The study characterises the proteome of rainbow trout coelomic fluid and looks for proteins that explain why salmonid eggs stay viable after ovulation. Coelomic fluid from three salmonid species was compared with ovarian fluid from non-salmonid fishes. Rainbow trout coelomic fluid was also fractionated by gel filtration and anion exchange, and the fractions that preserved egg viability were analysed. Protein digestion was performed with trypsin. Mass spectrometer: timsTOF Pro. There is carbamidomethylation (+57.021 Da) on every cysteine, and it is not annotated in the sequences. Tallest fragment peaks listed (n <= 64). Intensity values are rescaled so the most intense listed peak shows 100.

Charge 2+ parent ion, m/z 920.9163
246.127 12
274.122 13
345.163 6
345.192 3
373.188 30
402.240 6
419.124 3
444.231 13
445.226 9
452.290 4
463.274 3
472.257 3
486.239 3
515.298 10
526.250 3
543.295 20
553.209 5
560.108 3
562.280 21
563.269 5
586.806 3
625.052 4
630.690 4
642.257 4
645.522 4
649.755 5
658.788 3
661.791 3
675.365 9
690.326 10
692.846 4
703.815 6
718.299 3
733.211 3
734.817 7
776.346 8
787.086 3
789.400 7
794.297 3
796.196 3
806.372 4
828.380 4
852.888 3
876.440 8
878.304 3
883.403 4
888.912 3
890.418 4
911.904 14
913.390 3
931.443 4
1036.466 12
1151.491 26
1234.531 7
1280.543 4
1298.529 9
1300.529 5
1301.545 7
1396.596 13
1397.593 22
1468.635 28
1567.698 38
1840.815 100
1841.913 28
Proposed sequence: CIVAVM[+15.9949]DCSNLCQVR (prob. 99%)
Mods: oxidation on M6; Formula: C72H125N23O25S4; Precursor error: +4.4 ppm; Bonds covered: 11 of 14; Protein match: Transglutaminase-like domain-containing protein (LOC116057795, A0A8C9YM72); Position in protein: 642-656; Observed mass: 1839.818 Da
Assignments: 402.240 [y3 +QVR]; 562.280 [y4 +C]; 675.365 [y5 +L]; 789.400 [y6 +N]; 876.440 [y7 +S]; 1036.466 [y8 +C]; 1151.491 [y9 +D]; 1298.529 [y10 +M[+15.9949]]; 649.755 [y10²⁺]; 1397.593 [y11 +V]; 1468.635 [y12 +A]; 734.817 [y12²⁺]; 1567.698 [y13 +V]; 274.122 [b2 +CI]; 373.188 [b3 +V]; 444.231 [b4 +A]; 543.295 [b5 +V]; 690.326 [b6 +M[+15.9949]]; 1234.531 [y10-CH4SO]; 246.127 [a2]; 345.192 [a3]; 515.298 [a5]; 888.912 [precursor-CH4SO²⁺]; 911.904 [precursor-H2O²⁺]; 1840.815 [precursor]